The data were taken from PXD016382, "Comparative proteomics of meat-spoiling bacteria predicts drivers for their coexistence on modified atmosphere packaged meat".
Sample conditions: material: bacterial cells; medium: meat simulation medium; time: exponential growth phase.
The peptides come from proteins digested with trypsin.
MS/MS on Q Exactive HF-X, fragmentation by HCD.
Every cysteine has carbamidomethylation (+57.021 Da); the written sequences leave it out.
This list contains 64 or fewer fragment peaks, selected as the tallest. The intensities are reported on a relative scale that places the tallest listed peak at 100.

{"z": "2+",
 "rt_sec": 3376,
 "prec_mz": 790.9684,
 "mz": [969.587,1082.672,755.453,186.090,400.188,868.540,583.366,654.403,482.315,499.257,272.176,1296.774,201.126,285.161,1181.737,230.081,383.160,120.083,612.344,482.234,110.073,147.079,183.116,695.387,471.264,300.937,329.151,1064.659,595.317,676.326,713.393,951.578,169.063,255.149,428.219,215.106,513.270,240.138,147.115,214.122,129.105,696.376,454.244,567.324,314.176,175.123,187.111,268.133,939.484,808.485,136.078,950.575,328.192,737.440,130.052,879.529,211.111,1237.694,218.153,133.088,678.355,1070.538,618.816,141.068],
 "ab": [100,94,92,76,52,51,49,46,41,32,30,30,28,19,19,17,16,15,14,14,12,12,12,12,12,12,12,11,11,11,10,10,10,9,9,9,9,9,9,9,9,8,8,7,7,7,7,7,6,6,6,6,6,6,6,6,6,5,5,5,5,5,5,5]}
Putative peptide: ANVDVLTLTATPIPR - 99%
Modifications: none
Molecular formula: C70H121N19O22
Share of listed intensity explained: 79%
Protein: Transcription-repair-coupling factor (mfd, A0A2X0SDE7)
Location: 771-785
Taxon: Brochothrix thermosphacta
Precursor neutral mass: 1579.922 Da
Order taken from the database: A1-N2, P12-I13
Peaks accounted for: b2-NH3 (169.06) | y1 (175.12) | b2 (186.09) | internal VD-CO (187.11) | internal NV (214.12) | internal VD (215.11) | y2-NH3 (255.15) | b3-NH3 (268.13) | y2 (272.18) | b3 (285.16) | internal VDV (314.18) | internal DVL (328.19) | internal NVD (329.15) | b4-NH3 (383.16) | b4 (400.19) | internal NVDV (428.22) | a5 (471.26) | b5-NH3 (482.23) | y4 (482.32) | b5 (499.26) | y5 (583.37) | b6-NH3 (595.32) | b6 (612.34) | y6 (654.40) | b7-H2O (695.39) | b7 (713.39) | y7-H2O (737.44) | y7 (755.45) | y8 (868.54) | y9-H2O (951.58) | y9 (969.59) | y10-H2O (1064.66) | y10 (1082.67) | y11 (1181.74) | y12 (1296.77)